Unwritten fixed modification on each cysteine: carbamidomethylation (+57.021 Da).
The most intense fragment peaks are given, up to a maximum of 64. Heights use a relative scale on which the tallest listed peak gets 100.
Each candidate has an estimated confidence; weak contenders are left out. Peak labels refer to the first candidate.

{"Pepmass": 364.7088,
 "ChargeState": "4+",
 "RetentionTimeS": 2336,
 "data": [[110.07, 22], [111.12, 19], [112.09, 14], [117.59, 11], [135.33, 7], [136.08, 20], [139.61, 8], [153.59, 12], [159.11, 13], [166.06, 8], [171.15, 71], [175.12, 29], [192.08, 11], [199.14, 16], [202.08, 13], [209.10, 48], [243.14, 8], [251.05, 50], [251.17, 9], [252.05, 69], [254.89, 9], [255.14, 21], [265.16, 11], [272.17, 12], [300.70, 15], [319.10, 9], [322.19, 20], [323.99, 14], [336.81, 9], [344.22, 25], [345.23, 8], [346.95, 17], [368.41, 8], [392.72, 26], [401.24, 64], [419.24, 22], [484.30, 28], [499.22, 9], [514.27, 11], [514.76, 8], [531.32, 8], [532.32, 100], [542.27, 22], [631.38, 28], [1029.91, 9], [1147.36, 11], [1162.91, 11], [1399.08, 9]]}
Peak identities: 175.12 [y1+ +R]; 251.17 [y4++ +GLR]; 300.70 [y5++ +V]; 344.22 [y6++ +S]; 401.24 [y7++ +N]; 346.95 [y12++++]; 209.10 [b2+ +AH]; 322.19 [b3+ +L]; 542.27 [b5+ +YG]; 484.30 [y4-NH3+]; 392.72 [y7-NH3++]; 514.27 [a5+]; 110.07 [imm H]; 112.09 [imm R-NH3]; 136.08 [imm Y]
What it could be: {"AHLYGLNSVGLRR": 0.99}
Formula: C64H106N22O17
Backbone bonds with an ion: 9 of 12
Organism: Nitrospira moscoviensis

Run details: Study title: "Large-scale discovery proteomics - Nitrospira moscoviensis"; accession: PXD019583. Taxonomy: Nitrospira moscoviensis. Conditions of this sample: run type: fraction series; strain: M-1; genome: NZ_CP011801.1; material: cells; medium: NOB mineral salts medium with nitrite; setting: membrane bioreactor, steady state; extract: soluble protein fraction, high pH reversed-phase fractionated; fraction: high pH fraction 7. Digestion protease: trypsin. The measurements were made on Q Exactive.